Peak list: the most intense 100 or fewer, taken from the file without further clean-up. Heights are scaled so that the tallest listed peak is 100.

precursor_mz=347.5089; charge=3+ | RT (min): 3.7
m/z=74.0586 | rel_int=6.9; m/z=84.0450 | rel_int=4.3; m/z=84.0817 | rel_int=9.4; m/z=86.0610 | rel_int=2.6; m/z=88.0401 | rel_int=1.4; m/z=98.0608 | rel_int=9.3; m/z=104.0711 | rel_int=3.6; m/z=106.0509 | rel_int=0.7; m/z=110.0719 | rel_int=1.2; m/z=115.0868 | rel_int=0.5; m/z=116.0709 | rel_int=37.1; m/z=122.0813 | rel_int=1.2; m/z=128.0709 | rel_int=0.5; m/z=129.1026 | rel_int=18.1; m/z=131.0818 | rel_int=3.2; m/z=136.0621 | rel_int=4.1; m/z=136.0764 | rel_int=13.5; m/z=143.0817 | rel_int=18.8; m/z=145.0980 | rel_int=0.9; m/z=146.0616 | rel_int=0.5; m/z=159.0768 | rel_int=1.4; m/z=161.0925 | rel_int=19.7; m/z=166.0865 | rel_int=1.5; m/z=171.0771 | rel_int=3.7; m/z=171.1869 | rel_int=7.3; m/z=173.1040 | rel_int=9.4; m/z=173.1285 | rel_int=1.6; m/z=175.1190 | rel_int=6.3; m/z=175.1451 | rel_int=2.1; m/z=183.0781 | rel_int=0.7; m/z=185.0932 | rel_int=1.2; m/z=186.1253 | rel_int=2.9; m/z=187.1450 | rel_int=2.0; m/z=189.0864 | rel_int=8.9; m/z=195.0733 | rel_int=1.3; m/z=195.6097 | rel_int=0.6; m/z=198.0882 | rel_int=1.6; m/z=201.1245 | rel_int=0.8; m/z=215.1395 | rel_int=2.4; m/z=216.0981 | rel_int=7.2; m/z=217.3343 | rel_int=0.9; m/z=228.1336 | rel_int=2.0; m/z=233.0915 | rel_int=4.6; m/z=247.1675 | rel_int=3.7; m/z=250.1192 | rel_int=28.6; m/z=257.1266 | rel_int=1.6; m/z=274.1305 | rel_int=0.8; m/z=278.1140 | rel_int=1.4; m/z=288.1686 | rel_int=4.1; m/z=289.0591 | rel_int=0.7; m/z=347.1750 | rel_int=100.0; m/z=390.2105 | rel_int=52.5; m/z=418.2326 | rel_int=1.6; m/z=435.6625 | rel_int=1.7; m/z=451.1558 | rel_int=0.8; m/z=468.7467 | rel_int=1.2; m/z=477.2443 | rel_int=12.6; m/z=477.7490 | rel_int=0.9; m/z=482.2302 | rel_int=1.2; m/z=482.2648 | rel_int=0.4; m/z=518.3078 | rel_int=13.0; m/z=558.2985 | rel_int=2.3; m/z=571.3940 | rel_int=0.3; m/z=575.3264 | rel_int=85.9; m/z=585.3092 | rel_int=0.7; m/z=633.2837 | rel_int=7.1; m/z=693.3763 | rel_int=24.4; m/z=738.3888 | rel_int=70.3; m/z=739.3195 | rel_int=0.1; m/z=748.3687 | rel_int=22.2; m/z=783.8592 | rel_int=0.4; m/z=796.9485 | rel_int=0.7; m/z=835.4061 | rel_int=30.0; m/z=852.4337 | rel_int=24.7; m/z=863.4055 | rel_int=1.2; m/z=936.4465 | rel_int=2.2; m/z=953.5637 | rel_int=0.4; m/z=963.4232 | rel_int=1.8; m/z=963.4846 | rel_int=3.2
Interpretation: STNYGKSQR
Reliability: confident
PTMs: none
Monoisotopic mass: 1039.5047 Da
Precursor error: +0.2 ppm
Explained intensity: 55%
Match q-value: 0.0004
From protein: Heterogeneous nuclear ribonucleoprotein A/B (HNRNPAB, Q99729)
Position in protein: 313-321
Organism: Homo sapiens
Measured neutral mass: 1039.505 Da
What each peak is: 84.0450 is Q-NH3 immonium | 84.0817 is K-NH3 immonium | 136.0764 is Y immonium | 161.0925 is a2 | 171.0771 is b2-H2O | 175.1190 is y1 | 186.1253 is int(GK) | 189.0864 is b2 | 195.6097 is y3^2 | 198.0882 is int(TN-H2O) | 216.0981 is int(TN) | 250.1192 is int(NY-CO) | 278.1140 is int(NY) | 288.1686 is y5^2 | 390.2105 is y3 | 477.2443 is y8^2 | 477.7490 is y8^2 M+1 | 518.3078 is y4 | 558.2985 is y5-NH3 | 575.3264 is y5 | 738.3888 is y6 | 835.4061 is y7-NH3 | 852.4337 is y7 | 936.4465 is y8-NH3

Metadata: The biological material was derived from Homo sapiens. Sample details: extract: MHC class I immunoprecipitated peptides. No digest: the peptides were measured without adding a protease. Which instrument? orbitrap.